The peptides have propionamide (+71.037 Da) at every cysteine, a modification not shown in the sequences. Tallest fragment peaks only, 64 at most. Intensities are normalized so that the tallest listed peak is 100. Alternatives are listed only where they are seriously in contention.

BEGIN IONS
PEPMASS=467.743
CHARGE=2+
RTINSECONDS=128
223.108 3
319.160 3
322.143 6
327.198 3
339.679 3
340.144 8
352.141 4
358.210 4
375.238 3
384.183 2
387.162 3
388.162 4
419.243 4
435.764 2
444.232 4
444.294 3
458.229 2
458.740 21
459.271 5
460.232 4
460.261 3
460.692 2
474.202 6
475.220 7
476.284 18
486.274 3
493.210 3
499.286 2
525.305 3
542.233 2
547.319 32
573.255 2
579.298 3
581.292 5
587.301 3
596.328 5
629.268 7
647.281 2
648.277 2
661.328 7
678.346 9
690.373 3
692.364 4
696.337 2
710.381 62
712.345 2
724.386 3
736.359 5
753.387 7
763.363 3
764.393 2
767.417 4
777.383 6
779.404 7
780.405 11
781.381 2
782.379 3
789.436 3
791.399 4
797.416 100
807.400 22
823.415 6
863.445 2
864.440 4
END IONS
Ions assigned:
- y(7), 797.416
- y(6), 710.381
- y(5), 547.319
- parent-H2O++, 458.740
- y(4), 476.284
- b(6)-H2O, 629.268
- y(7)-H2O, 779.404
- y(3)-NH3, 358.210
- y(6)-H2O, 692.364
- b(3), 388.162
- y(3), 375.238
- b(5)-H2O, 542.233
- b(6), 647.281
Rank 1: HSYATSIR [high]
Molecular formula: C40H63N13O13
Calculated mass: 933.4668 Da
Explained intensity: 55%
Protein's organism: Homo sapiens
Neutral mass: 933.471 Da
Peptide ends: one end was not made by the enzyme
Order taken from the database: I7-R8

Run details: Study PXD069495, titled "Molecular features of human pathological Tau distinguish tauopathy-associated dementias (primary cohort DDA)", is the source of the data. Sample: Homo sapiens. Sample details: material: cerebral cortex; clinical group: chronic traumatic encephalopathy; extract: sarkosyl-insoluble fraction. Proteolysis was carried out with trypsin. The measurements were made on timsTOF Pro.